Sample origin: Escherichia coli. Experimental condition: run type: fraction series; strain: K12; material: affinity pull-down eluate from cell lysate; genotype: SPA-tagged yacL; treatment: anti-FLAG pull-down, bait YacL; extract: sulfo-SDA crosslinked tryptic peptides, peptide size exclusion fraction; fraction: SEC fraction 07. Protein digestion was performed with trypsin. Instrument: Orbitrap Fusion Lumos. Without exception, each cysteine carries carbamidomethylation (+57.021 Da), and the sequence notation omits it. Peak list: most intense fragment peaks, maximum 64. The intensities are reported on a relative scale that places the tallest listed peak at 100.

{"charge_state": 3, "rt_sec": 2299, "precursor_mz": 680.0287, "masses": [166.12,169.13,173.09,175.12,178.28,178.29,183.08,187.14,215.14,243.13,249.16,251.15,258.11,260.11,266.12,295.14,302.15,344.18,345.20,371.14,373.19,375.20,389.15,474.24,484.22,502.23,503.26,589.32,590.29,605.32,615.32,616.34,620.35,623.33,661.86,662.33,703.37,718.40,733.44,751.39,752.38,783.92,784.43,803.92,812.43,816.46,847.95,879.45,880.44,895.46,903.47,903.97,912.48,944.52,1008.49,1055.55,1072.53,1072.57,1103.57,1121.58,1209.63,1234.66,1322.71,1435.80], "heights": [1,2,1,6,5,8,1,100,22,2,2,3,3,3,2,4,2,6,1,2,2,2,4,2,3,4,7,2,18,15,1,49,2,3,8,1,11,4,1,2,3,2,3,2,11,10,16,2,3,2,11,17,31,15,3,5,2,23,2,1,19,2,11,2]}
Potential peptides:
1) TIEAGMILHQQLLSGAAER (99%)
Monoisotopic mass: 2037.0677 Da | Precursor mass error: -1.7 ppm | Matched intensity: 77% | Cleavages seen: 15 of 18 | Protein: RNA polymerase-associated protein RapA (rapA, P60241) | Residues: 184-202 | Observed mass: 2037.064 Da
Fragment ions: 175.12 -> y1, 187.14 -> a2, 215.14 -> b2, 243.13 -> internal IE, 251.15 -> internal LH, 258.11 -> internal EAG, 260.11 -> internal AGM, 266.12 -> internal HQ, 302.15 -> internal GMI, 344.18 -> b3, 373.19 -> internal AGMI, 375.20 -> y3, 389.15 -> internal EAGM, 503.26 -> y5, 590.29 -> y6, 605.32 -> y11²⁺, 661.86 -> y12²⁺, 703.37 -> y7, 718.40 -> y13²⁺, 783.92 -> y14²⁺, 784.43 -> y14²⁺ 13C, 803.92 -> y15-NH3²⁺, 812.43 -> y15²⁺, 816.46 -> y8, 847.95 -> y16²⁺, 903.47 -> y17-H2O²⁺, 903.97 -> y17-NH3²⁺, 912.48 -> y17²⁺, 944.52 -> y9, 1055.55 -> y10-NH3, 1072.57 -> y10, 1209.63 -> y11, 1322.71 -> y12, 1435.80 -> y13